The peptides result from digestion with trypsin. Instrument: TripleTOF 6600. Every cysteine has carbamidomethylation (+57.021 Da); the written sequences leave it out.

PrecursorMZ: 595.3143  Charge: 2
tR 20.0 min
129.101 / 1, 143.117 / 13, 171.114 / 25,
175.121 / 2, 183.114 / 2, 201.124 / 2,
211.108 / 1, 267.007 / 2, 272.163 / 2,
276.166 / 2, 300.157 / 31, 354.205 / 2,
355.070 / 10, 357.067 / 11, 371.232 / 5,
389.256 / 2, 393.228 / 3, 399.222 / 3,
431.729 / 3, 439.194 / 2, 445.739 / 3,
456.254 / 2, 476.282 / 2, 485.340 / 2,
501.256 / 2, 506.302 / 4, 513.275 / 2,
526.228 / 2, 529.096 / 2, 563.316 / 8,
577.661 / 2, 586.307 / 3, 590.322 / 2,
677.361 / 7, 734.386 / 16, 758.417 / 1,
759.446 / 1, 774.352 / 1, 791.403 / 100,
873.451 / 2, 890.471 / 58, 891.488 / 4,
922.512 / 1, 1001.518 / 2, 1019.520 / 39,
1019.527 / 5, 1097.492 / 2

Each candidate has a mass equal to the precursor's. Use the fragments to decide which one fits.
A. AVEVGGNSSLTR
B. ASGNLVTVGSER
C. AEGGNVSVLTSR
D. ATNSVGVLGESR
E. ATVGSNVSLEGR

AVEVGGNSSLTR (A). Ion types: b and y; matched: 16 for A, 1 for B, 2 for C, 1 for D and 2 for E.

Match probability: 99%
Peak identities: 175.12 -> y1 | 276.17 -> y2 | 389.26 -> y3 | 476.28 -> y4 | 563.32 -> y5 | 677.36 -> y6 | 734.39 -> y7 | 791.40 -> y8 | 890.47 -> y9 | 445.74 -> y9(2+) | 1019.52 -> y10 | 171.11 -> b2 | 300.16 -> b3 | 399.22 -> b4 | 456.25 -> b5 | 513.28 -> b6 | 873.45 -> y9-NH3 | 1001.52 -> y10-H2O | 501.26 -> y10-H2O(2+) | 143.12 -> a2 | 272.16 -> a3 | 371.23 -> a4 | 586.31 -> precursor-H2O(2+) | 183.11 -> int SL-H2O | 201.12 -> int SL